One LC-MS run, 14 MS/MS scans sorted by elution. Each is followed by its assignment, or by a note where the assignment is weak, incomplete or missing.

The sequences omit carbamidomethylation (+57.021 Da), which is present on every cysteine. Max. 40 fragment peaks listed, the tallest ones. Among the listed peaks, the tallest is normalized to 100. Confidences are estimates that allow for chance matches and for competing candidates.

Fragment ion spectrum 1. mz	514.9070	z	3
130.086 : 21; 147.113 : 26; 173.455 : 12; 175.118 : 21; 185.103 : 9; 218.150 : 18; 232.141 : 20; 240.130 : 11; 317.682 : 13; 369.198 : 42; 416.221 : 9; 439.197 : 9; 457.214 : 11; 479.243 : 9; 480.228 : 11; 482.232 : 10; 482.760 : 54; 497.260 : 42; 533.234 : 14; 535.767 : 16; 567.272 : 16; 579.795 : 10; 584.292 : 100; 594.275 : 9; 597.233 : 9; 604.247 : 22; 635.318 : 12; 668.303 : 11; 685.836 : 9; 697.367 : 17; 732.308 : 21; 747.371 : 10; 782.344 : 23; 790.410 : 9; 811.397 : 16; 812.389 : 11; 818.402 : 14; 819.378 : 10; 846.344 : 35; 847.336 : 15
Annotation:
| m/z | ion |
|---|---|
| 584.29 | y(5) |
| 497.26 | y(4) |
| 369.20 | y(3) |
| 846.34 | b(6) |
| 782.34 | b(6)-64 |
| 604.25 | b(4) |
| 732.31 | b(5) |
| 175.12 | y(1) |
| 232.14 | y(2) |
| 697.37 | y(6) |
| 567.27 | y(5)-17 |
| 668.30 | b(5)-64 |
| 480.23 | y(4)-17 |
| 439.20 | b(3)-18 |
| 185.10 | y(3)^2+ |
Peptide: [Acetyl]-EREM[Oxidation]QNLSQHGR
How sure: 0.85
Protein: Secretory carrier-associated membrane protein 1 (Scamp1, Q8K021); Protein's organism: Mus musculus

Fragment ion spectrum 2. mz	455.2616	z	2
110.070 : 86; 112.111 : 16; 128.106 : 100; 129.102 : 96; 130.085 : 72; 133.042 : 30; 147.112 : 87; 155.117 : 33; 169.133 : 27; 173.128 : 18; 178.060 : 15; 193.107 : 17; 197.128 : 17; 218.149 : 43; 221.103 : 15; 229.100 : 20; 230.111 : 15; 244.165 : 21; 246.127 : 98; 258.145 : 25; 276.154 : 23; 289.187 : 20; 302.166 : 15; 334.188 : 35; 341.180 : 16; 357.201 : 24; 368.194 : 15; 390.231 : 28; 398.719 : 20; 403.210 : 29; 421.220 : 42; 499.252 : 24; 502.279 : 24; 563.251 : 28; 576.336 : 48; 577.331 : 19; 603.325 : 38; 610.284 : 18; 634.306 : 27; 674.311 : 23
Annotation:
| m/z | ion |
|---|---|
| 129.10 | y(1)-18 |
| 147.11 | y(1) |
| 110.07 | immonium H |
| 130.09 | y(1)-17 |
| 576.34 | y(6) |
| 218.15 | y(2) |
| 421.22 | b(4) |
| 603.33 | b(6)-18 |
| 334.19 | b(3) |
| 403.21 | b(4)-18 |
| 390.23 | y(4) |
| 169.13 | a(2) |
| 502.28 | b(5)-18 |
| 357.20 | y(7)^2+ |
| 289.19 | y(3) |
| 197.13 | b(2) |
| 112.11 | a(1) |
| 302.17 | b(6)-18^2+ |
Peptide: [Delta:H(2)C(2)]-LGHSVTAAK
How sure: 0.90
Protein: Sideroflexin-3 (Sfxn3, Q91V61); Protein's organism: Mus musculus

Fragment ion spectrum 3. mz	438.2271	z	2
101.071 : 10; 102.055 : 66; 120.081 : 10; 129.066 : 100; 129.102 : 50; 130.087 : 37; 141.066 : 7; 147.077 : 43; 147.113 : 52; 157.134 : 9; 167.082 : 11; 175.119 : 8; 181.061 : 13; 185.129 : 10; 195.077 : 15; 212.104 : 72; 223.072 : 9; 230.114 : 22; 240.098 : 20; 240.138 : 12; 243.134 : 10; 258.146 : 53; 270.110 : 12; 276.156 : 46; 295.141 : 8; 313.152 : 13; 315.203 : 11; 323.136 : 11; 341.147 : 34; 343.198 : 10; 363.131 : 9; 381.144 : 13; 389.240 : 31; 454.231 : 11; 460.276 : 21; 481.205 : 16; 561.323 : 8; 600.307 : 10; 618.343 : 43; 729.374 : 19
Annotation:
| m/z | ion |
|---|---|
| 102.06 | a(1) |
| 258.15 | y(2)-18 |
| 147.11 | y(1) |
| 129.10 | y(1)-18 |
| 276.16 | y(2) |
| 618.34 | y(6) |
| 130.09 | y(1)-17 |
| 389.24 | y(3) |
| 230.11 | a(2) |
| 460.28 | y(4) |
| 240.10 | b(2)-18 |
| 729.37 | y(7)-17 |
| 243.13 | internal-LE |
| 600.31 | b(6) |
| 185.13 | internal-AL |
| 101.07 | immonium Q |
| 343.20 | internal-GTAL |
| 157.13 | internal-AL-28 |
| 561.32 | y(5) |
Peptide: [Acetyl]-SQGTALEK
How sure: 0.90
Protein: Malate dehydrogenase, cytoplasmic (Mdh1, P14152); Protein's organism: Mus musculus

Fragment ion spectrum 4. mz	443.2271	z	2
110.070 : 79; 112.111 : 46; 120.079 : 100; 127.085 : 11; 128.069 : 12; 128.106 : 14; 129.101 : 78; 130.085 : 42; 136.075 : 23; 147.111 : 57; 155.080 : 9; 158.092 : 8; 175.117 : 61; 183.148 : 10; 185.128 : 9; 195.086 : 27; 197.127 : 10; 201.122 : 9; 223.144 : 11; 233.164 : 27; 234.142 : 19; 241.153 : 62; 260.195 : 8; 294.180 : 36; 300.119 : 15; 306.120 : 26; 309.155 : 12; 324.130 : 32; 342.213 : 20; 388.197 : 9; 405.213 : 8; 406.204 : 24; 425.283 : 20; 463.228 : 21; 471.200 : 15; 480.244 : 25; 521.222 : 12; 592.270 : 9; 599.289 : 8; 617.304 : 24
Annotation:
| m/z | ion |
|---|---|
| 120.08 | immonium F |
| 110.07 | immonium H |
| 129.10 | y(1)-18 |
| 241.15 | a(2) |
| 147.11 | y(1) |
| 130.09 | y(1)-17 |
| 294.18 | y(2) |
| 324.13 | internal-HGE |
| 195.09 | internal-HG |
| 306.12 | internal-HGE-18 |
| 480.24 | y(4) |
| 617.30 | y(5) |
| 406.20 | b(3) |
| 463.23 | b(4) |
| 471.20 | internal-HGEF |
| 128.07 | a(1) |
| 309.16 | y(5)^2+ |
| 388.20 | b(3)-18 |
| 592.27 | b(5) |
| 405.21 | y(3)-18 |
| 599.29 | y(5)-18 |
Peptide: [Delta:H(2)C(2)]-ELHGEFK
How sure: 0.85
Protein: Neuronal membrane glycoprotein M6-b (Gpm6b, P35803); Protein's organism: Mus musculus

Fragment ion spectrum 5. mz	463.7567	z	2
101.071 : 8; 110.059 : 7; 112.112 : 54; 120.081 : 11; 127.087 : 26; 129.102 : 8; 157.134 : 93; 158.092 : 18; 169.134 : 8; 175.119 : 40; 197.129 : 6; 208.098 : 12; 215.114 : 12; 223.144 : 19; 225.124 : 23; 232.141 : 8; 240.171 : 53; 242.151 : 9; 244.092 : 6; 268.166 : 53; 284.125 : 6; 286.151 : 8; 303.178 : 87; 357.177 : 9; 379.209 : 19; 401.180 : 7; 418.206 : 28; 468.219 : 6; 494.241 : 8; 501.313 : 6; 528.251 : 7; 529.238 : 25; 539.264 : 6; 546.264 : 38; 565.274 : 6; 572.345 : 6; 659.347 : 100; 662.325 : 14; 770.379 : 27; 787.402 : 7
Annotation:
| m/z | ion |
|---|---|
| 659.35 | y(6) |
| 303.18 | y(3) |
| 112.11 | a(1) |
| 268.17 | b(2) |
| 240.17 | a(2) |
| 175.12 | y(1) |
| 546.26 | y(5) |
| 418.21 | y(4) |
| 770.38 | y(7)-17 |
| 529.24 | y(5)-17 |
| 158.09 | y(1)-17 |
| 215.11 | y(2)-17 |
| 242.15 | internal-QL |
| 357.18 | internal-LQD |
| 232.14 | y(2) |
| 101.07 | immonium Q |
| 286.15 | y(3)-17 |
| 528.25 | y(5)-18 |
| 401.18 | y(4)-17 |
| 787.40 | y(7) |
| 244.09 | internal-QD |
Peptide: [Delta:H(2)C(2)]-IQLQDAGR
How sure: 0.90

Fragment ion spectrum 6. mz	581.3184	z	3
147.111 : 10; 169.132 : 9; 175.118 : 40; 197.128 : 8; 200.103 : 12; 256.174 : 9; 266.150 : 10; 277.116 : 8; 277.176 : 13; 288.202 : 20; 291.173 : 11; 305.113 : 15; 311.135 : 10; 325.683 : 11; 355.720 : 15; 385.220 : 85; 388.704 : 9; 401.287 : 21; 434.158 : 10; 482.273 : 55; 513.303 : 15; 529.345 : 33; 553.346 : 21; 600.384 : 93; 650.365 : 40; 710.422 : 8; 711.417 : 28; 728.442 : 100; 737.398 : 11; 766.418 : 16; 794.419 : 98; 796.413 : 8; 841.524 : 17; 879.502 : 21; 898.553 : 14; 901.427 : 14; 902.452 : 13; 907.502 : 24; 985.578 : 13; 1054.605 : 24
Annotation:
| m/z | ion |
|---|---|
| 728.44 | y(6) |
| 600.38 | y(5) |
| 385.22 | b(3) |
| 175.12 | y(1) |
| 529.35 | y(4) |
| 711.42 | y(6)-17 |
| 401.29 | y(3) |
| 288.20 | y(2) |
| 841.52 | y(7) |
| 901.43 | b(8) |
| 898.55 | y(8) |
| 985.58 | y(9) |
| 200.10 | internal-QA |
| 256.17 | b(2) |
Peptide: RVEP[Oxidation]VCSGLQAQILR
How sure: 0.65

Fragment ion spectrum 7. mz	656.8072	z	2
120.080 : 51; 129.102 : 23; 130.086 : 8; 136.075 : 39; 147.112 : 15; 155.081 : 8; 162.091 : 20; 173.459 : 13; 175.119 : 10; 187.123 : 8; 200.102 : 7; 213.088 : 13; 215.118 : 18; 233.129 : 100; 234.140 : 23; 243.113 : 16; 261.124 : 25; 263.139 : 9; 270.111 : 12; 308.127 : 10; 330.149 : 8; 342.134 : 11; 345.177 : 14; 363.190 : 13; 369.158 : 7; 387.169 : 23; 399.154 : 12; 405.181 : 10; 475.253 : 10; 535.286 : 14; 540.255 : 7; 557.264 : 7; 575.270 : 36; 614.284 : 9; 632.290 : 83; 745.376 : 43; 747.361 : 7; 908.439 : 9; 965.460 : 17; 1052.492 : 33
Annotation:
| m/z | ion |
|---|---|
| 233.13 | a(2) |
| 632.29 | y(6) |
| 120.08 | immonium F |
| 745.38 | y(7) |
| 136.08 | immonium Y |
| 575.27 | y(5) |
| 1052.49 | y(10) |
| 261.12 | b(2) |
| 387.17 | b(4)-18 |
| 129.10 | y(1)-18 |
| 965.46 | y(9) |
| 243.11 | b(2)-18 |
| 147.11 | y(1) |
| 345.18 | y(3)-18 |
| 363.19 | y(3) |
| 213.09 | internal-PD |
| 270.11 | internal-GPD |
| 399.15 | internal-GPDE |
| 405.18 | b(4) |
| 308.13 | internal-SGY |
| 614.28 | y(6)-18 |
| 908.44 | y(8) |
| 155.08 | internal-GP |
| 330.15 | b(3)-18 |
| 130.09 | y(1)-17 |
| 557.26 | y(5)-18 |
Peptide: [Acetyl]-AFSGYLGPDESK
How sure: 0.85
Protein: S-formylglutathione hydrolase (Esd, Q9R0P3); Protein's organism: Mus musculus

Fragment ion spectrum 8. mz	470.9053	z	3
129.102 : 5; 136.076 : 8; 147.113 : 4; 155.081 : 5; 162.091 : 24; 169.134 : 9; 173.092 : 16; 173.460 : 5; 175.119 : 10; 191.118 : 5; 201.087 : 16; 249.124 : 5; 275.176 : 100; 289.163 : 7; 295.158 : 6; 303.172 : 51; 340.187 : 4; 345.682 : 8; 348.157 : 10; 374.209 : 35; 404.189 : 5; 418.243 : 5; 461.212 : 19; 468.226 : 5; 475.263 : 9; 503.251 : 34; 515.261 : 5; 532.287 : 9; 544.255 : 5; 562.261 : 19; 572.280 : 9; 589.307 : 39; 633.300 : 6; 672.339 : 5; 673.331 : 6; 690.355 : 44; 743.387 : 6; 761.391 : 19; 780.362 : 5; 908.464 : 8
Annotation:
| m/z | ion |
|---|---|
| 275.18 | a(2) |
| 303.17 | b(2) |
| 690.36 | y(6) |
| 589.31 | y(5) |
| 374.21 | b(3) |
| 503.25 | b(4) |
| 162.09 | a(1) |
| 761.39 | y(7) |
| 201.09 | internal-AE |
| 173.09 | internal-AT |
| 348.16 | internal-AEF |
| 532.29 | y(4) |
| 572.28 | y(5)-17 |
| 908.46 | y(8) |
| 136.08 | immonium Y |
| 345.68 | y(6)^2+ |
| 743.39 | y(7)-18 |
| 295.16 | y(5)^2+ |
| 673.33 | y(6)-17 |
| 155.08 | internal-AT-18 |
| 129.10 | y(1)-18 |
| 418.24 | y(3) |
| 672.34 | y(6)-18 |
| 515.26 | y(4)-17 |
| 147.11 | y(1) |
Peptide: [Delta:H(2)C(2)]-YLAEFATGNDRK
How sure: 0.90
Protein: 14-3-3 protein epsilon (Ywhae, P62259); Protein's organism: Mus musculus

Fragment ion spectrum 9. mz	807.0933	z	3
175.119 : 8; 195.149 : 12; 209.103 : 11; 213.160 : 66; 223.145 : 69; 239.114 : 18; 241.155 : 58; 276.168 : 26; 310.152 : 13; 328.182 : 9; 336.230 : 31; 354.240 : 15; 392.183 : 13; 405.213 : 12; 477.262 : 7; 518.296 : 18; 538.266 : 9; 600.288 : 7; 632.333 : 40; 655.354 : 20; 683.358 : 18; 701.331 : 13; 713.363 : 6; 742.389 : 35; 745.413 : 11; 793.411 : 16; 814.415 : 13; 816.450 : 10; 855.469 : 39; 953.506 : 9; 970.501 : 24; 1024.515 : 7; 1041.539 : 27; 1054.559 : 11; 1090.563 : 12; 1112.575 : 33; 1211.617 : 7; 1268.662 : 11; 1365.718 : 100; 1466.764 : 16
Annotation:
| m/z | ion |
|---|---|
| 1365.72 | y(13) |
| 223.15 | b(2)-18 |
| 213.16 | a(2) |
| 241.16 | b(2) |
| 632.33 | b(5) |
| 855.47 | y(7) |
| 742.39 | y(6) |
| 1112.58 | y(10) |
| 336.23 | b(3)-18 |
| 1041.54 | y(9) |
| 276.17 | y(2) |
| 970.50 | y(8) |
| 655.35 | y(5) |
| 518.30 | y(4) |
| 239.11 | internal-HT |
| 683.36 | y(13)^2+ |
| 793.41 | y(15)-18^2+ |
| 1466.76 | y(14) |
| 354.24 | b(3) |
| 392.18 | internal-LYD |
| 310.15 | internal-AHT |
| 405.21 | y(3) |
| 209.10 | internal-AH |
| 1054.56 | b(9) |
| 1268.66 | y(12) |
| 745.41 | b(6) |
| 816.45 | b(7) |
| 328.18 | y(5)^2+ |
| 953.51 | b(8) |
| 175.12 | y(1) |
| 1024.52 | y(9)-17 |
| 477.26 | b(8)^2+ |
Peptide: [Delta:H(2)C(2)]-LTLYDIAHTPGVAADLSHIETR
How sure: 0.90
Protein: Malate dehydrogenase, mitochondrial (Mdh2, P08249); Protein's organism: Mus musculus

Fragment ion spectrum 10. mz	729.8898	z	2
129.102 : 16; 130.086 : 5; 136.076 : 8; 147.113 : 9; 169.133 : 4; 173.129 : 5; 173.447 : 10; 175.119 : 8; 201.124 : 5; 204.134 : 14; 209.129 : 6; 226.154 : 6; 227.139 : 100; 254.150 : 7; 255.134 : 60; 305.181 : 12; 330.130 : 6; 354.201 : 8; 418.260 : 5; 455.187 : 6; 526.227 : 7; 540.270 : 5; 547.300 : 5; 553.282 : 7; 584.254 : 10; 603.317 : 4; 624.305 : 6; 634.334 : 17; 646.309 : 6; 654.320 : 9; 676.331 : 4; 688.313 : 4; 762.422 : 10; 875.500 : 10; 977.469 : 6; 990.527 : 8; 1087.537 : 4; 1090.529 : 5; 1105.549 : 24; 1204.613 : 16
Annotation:
| m/z | ion |
|---|---|
| 227.14 | a(2) |
| 255.13 | b(2) |
| 634.33 | y(6) |
| 129.10 | y(1)-18 |
| 204.13 | y(2) |
| 305.18 | y(3) |
| 762.42 | y(7) |
| 584.25 | b(5) |
| 147.11 | y(1) |
| 354.20 | b(3) |
| 553.28 | y(10)^2+ |
| 330.13 | internal-VDD |
| 130.09 | y(1)-17 |
| 547.30 | y(5) |
| 418.26 | y(4) |
Peptide: [Delta:H(2)C(2)]-DLVDDLKSELTGK
How sure: 0.85
Protein: Annexin A5 (Anxa5, P48036); Protein's organism: Mus musculus

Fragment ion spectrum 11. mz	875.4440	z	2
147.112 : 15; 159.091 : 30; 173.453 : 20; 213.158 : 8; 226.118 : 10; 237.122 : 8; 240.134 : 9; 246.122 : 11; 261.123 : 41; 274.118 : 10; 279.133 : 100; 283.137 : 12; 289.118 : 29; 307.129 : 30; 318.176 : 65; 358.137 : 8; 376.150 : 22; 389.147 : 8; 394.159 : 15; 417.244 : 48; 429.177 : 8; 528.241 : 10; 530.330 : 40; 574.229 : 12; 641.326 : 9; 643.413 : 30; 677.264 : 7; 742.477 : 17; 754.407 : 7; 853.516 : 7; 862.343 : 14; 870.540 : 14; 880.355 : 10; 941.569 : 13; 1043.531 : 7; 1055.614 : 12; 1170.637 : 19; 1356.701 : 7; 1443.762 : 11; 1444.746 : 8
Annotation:
| m/z | ion |
|---|---|
| 279.13 | a(2) |
| 318.18 | y(3) |
| 417.24 | y(4) |
| 530.33 | y(5) |
| 307.13 | b(2) |
| 159.09 | immonium W |
| 643.41 | y(6) |
| 289.12 | b(2)-18 |
| 376.15 | b(3)-18 |
| 1170.64 | y(11) |
| 742.48 | y(7) |
| 394.16 | b(3) |
| 147.11 | y(1) |
| 870.54 | y(8) |
| 862.34 | b(7)-18 |
| 941.57 | y(9) |
| 1055.61 | y(10) |
| 246.12 | internal-SW-28 |
| 1443.76 | y(13) |
| 880.36 | b(7) |
| 274.12 | internal-SW |
| 213.16 | internal-VL |
| 389.15 | internal-SWD |
| 853.52 | y(8)-17 |
| 1356.70 | y(12) |
| 677.26 | b(5)-18 |
Peptide: [Acetyl]-TYSWDNAQVLLVGNK
How sure: 0.75
Also possible: [Acetyl]-TYSWDNAQVILVGNK (confidence 0.15)

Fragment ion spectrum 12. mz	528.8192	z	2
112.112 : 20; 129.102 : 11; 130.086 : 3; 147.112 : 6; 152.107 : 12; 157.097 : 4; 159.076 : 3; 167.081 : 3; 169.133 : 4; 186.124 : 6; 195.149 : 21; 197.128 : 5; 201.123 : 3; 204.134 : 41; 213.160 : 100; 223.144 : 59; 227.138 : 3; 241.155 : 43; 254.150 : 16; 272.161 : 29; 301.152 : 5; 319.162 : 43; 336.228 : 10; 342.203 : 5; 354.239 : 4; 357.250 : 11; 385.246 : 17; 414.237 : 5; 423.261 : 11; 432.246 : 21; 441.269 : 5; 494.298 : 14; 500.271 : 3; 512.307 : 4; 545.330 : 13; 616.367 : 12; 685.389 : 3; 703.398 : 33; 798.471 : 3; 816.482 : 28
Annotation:
| m/z | ion |
|---|---|
| 213.16 | a(2) |
| 223.14 | b(2)-18 |
| 319.16 | y(3) |
| 241.16 | b(2) |
| 204.13 | y(2) |
| 703.40 | y(7) |
| 272.16 | internal-LSA |
| 816.48 | y(8) |
| 432.25 | y(4) |
| 112.11 | a(1) |
| 385.25 | internal-LSAL |
| 254.15 | internal-LSA-18 |
| 494.30 | b(5)-18 |
| 545.33 | y(5) |
| 616.37 | y(6) |
| 129.10 | y(1)-18 |
| 423.26 | b(4)-18 |
| 336.23 | b(3)-18 |
| 147.11 | y(1) |
| 186.12 | y(2)-18 |
| 414.24 | y(4)-18 |
| 342.20 | internal-LLD |
| 441.27 | b(4) |
| 301.15 | y(3)-18 |
| 512.31 | b(5) |
| 354.24 | b(3) |
| 130.09 | y(1)-17 |
| 798.47 | y(8)-18 |
| 201.12 | internal-LS |
| 685.39 | y(7)-18 |
| 159.08 | internal-SA |
Peptide: [Delta:H(2)C(2)]-LTLSALLDGK
How sure: 0.45
Also possible: [Delta:H(2)C(2)]-LTLSALIDGK (confidence 0.45)

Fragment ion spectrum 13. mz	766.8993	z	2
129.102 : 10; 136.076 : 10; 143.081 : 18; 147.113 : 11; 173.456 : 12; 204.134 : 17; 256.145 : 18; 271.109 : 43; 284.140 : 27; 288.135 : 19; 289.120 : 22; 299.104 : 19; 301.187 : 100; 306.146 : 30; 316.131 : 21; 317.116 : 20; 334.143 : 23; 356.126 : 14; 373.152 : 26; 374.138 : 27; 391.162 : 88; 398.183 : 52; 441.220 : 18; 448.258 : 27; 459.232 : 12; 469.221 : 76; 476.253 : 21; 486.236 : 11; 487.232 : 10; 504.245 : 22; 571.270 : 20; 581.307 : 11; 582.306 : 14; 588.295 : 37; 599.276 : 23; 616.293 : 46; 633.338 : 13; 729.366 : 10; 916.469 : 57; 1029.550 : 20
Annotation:
| m/z | ion |
|---|---|
| 301.19 | y(3) |
| 391.16 | b(3) |
| 469.22 | internal-PWNA |
| 916.47 | y(8) |
| 398.18 | internal-PWN |
| 616.29 | internal-PWNAF |
| 306.15 | a(2) |
| 284.14 | internal-PW |
| 374.14 | b(3)-17 |
| 448.26 | y(4) |
| 373.15 | b(3)-18 |
| 334.14 | b(2) |
| 504.25 | b(4) |
| 476.25 | a(4) |
| 316.13 | b(2)-18 |
| 317.12 | b(2)-17 |
| 1029.55 | y(9) |
| 143.08 | a(1) |
| 256.15 | internal-PW-28 |
| 204.13 | y(2) |
| 633.34 | y(6) |
| 147.11 | y(1) |
| 486.24 | b(4)-18 |
| 136.08 | immonium Y |
| 129.10 | y(1)-18 |
Peptide: [Acetyl]-QYGIIPWNAFPGK
How sure: 0.55

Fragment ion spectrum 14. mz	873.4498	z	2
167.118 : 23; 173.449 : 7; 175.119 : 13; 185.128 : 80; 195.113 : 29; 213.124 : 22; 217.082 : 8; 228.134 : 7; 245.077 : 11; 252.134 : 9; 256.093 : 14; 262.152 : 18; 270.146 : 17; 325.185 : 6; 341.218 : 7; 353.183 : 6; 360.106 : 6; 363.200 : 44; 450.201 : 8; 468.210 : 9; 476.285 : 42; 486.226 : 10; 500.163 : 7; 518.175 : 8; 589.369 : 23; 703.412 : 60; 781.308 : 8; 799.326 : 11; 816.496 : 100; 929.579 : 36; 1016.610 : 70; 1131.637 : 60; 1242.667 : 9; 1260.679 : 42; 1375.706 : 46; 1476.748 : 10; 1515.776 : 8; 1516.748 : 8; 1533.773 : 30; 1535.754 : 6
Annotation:
| m/z | ion |
|---|---|
| 816.50 | y(7) |
| 185.13 | a(2) |
| 1016.61 | y(9) |
| 703.41 | y(6) |
| 1131.64 | y(10) |
| 1375.71 | y(12) |
| 363.20 | y(3) |
| 1260.68 | y(11) |
| 476.29 | y(4) |
| 929.58 | y(8) |
| 1533.77 | y(14) |
| 195.11 | b(2)-18 |
| 589.37 | y(5) |
| 213.12 | b(2) |
| 262.15 | y(2) |
| 270.15 | b(3) |
| 175.12 | y(1) |
| 245.08 | internal-DE |
| 1476.75 | y(13) |
| 486.23 | b(5) |
| 1242.67 | y(11)-18 |
| 252.13 | b(3)-18 |
| 468.21 | b(5)-18 |
| 1515.78 | y(14)-18 |
| 217.08 | internal-TD |
| 1516.75 | y(14)-17 |
| 341.22 | internal-ILN |
| 228.13 | internal-LN |
| 353.18 | b(4)-18 |
| 360.11 | internal-DED |
Peptide: [Acetyl]-GLGTDEDSILNLLTSR
How sure: 0.80

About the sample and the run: Source species: Mus musculus. The study tests whether a peripheral nerve crush injury triggers dystonia-like movement in mice carrying the DYT-TOR1A knock-in mutation, compared with wild-type mice. Cortex, striatum and cerebellum from injured and naive animals were profiled by proteomics as part of a multi-omic analysis. Experimental condition: material: cerebral cortex; treatment: naive (no nerve injury); fraction: 5. The digest was prepared with trypsin. Tandem mass spectra were obtained on Orbitrap Fusion by means of HCD fragmentation.